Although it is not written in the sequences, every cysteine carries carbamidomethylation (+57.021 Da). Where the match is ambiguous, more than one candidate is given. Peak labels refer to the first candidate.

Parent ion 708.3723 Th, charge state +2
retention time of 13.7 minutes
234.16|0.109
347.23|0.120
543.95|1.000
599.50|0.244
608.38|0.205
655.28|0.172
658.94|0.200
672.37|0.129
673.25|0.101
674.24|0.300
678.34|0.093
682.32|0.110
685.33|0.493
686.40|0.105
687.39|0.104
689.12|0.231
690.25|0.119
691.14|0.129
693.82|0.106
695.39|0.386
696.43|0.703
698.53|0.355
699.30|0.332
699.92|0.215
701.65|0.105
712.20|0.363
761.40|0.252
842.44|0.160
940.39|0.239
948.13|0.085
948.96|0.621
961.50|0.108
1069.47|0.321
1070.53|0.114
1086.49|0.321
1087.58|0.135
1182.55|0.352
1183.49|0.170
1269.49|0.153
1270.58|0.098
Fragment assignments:
- y2, 234.16
- y3, 347.23
- y9^2, 543.95
- y10-H2O^2, 599.50
- y10^2, 608.38
- b6, 655.28
- y11^2, 658.94
- y6, 761.40
- b8, 940.39
- b9, 1069.47
- b9 isotope, 1070.53
- y9, 1086.49
- y9 isotope, 1087.58
- b10, 1182.55
- b10 isotope, 1183.49
- b11, 1269.49
- b11 isotope, 1270.58
Ranked matches: {"VTEPLDREEISK": "99%"}
Formula: C60H102N16O23
Theoretical neutral mass: 1414.7304 Da
Intensity explained: 44%
Protein: Cadherin-1 (CDH1, F6Y0D9)
Neutral mass: 1414.730 Da

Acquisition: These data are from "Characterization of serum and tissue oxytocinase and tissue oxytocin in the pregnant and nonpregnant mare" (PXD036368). The biological material was derived from Equus caballus. The sample was digested using trypsin. Measured on Orbitrap Fusion. Low-resolution MS/MS; allow 0.5 m/z on fragment masses.